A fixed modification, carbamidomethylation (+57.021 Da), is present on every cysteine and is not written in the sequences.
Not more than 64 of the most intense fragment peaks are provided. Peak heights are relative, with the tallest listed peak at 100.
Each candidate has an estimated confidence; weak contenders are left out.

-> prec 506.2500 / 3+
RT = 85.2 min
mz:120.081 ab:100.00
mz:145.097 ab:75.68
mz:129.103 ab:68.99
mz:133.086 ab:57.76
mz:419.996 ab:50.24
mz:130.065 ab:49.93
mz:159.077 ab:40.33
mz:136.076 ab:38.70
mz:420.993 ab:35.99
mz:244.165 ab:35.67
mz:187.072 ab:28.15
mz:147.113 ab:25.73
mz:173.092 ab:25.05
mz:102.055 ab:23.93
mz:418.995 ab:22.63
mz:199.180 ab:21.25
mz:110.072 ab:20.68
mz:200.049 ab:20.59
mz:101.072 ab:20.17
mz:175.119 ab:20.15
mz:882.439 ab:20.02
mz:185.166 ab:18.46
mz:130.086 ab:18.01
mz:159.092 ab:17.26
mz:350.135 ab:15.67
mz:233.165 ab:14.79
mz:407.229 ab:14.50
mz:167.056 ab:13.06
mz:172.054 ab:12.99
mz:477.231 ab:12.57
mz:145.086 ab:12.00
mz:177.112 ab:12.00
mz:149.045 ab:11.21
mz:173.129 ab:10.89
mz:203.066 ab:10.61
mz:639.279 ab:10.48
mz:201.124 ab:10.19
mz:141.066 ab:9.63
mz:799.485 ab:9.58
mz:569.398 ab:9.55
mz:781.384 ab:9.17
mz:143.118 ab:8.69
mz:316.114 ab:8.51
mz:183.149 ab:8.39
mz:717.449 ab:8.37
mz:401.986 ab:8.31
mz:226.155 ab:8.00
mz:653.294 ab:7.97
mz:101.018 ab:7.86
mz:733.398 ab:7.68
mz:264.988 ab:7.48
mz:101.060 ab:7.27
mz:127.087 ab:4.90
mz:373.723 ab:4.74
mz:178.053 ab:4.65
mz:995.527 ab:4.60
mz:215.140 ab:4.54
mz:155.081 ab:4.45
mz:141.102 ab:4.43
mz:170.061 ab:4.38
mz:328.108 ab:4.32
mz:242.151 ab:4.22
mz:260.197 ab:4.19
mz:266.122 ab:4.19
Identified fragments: 147.113: y1; 244.165: y2; 407.229: y3; 653.294: y5; 781.384: y6; 882.439: y7; 995.527: y8; 173.092: b2; 129.103: y1-H2O; 130.086: y1-NH3; 226.155: y2-H2O; 155.081: b2-H2O; 145.097: a2; 350.135: int SDF; 477.231: int DFIT; 120.081: imm. F; 136.076: imm. Y
Top candidate: TASDFITKMDYPK [99%]
Mods: none
Elemental formula: C68H105N15O22S
Theoretical neutral mass: 1515.7279 Da
Precursor mass error: +0.2 ppm
Cleavages seen: 8 of 12
From protein: Gelsolin (GSN, P06396)
Species: Homo sapiens
Residues the ladder does not order: T1-A2, S3-F5, M9-D10

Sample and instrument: The sample analysed here came from Homo sapiens. The sample: material: peripheral blood mononuclear cells; treatment: untreated control; extract: cytoplasmic proteins; method: LC-MS/MS, Q Exactive. enzyme=trypsin. The spectra were recorded with HCD fragmentation.